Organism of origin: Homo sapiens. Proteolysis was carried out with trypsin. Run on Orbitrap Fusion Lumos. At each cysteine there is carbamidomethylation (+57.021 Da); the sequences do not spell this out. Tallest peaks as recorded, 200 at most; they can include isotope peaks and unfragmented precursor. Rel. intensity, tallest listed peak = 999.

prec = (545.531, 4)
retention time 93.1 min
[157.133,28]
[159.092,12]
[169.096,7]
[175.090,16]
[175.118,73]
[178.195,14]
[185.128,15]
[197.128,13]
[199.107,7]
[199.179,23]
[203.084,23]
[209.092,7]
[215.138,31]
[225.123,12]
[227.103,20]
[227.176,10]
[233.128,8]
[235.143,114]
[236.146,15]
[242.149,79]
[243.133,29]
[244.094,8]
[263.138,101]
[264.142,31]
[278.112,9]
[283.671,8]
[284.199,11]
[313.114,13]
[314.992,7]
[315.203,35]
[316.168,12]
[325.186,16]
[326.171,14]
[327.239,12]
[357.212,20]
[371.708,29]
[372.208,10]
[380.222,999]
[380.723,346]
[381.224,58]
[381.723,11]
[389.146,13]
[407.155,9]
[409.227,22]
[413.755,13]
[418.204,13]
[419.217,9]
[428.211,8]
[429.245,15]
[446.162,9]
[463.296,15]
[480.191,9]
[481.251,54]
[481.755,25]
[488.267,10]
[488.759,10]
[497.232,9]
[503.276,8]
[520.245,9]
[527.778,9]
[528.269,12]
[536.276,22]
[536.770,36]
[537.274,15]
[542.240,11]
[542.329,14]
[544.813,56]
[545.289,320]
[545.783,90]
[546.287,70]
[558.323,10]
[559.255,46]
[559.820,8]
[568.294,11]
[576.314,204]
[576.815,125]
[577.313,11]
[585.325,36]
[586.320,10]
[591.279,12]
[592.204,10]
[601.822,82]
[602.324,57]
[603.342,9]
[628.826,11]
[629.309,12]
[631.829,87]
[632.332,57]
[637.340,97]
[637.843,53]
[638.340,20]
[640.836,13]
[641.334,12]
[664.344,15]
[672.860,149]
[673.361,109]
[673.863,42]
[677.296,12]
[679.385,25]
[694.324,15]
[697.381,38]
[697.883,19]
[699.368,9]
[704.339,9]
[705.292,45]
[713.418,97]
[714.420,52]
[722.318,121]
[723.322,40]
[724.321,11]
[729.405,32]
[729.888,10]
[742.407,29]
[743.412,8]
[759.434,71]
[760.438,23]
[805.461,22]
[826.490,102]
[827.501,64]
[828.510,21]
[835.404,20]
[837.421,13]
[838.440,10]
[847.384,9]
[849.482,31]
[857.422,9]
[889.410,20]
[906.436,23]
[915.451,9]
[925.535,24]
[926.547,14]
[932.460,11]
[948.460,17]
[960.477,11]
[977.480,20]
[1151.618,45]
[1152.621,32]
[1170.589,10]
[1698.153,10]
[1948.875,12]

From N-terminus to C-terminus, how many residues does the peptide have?
Residue count: 19.

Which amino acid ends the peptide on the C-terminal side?
Arginine (R).

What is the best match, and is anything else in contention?
MALENYLAALQSDPPRPHR, probability 99%

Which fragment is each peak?
AL-CO internal 157.133
a2 175.090
y1 175.118
AL internal 185.128
b2 203.084
LE-CO internal 215.138
LE-H2O internal 225.123
LQ internal 242.149
LE internal 243.133
EN internal 244.094
NY internal 278.112
b3 316.168
y6-NH3²⁺ 371.708
y6-NH3²⁺ M+1 372.208
y6²⁺ 380.222
y6²⁺ M+1 380.723
y6²⁺ M+2 381.224
y6²⁺ M+3 381.723
ENY-H2O internal 389.146
ENY internal 407.155
y3 409.227
ALEN internal 428.211
y8²⁺ 481.251
y8²⁺ M+1 481.755
y9-H2O²⁺ 536.276
y9-NH3²⁺ 536.770
y9-NH3²⁺ M+1 537.274
b5 559.255
PPRPH internal 585.325
y10²⁺ 601.822
y10²⁺ M+1 602.324
y11-NH3²⁺ 628.826
y11²⁺ 637.340
y11²⁺ M+1 637.843
y11²⁺ M+2 638.340
y12-NH3²⁺ 664.344
y12²⁺ 672.860
y12²⁺ M+1 673.361
y12²⁺ M+2 673.863
a6 694.324
b6-NH3 705.292
b6 722.318
b6 M+1 723.322
b6 M+2 724.321
y13²⁺ 729.405
y6-NH3 742.407
y6-NH3 M+1 743.412
y6 759.434
y6 M+1 760.438
b7 835.404
b8-NH3 889.410
b8 906.436
b9 977.480

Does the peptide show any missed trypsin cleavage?
It has none.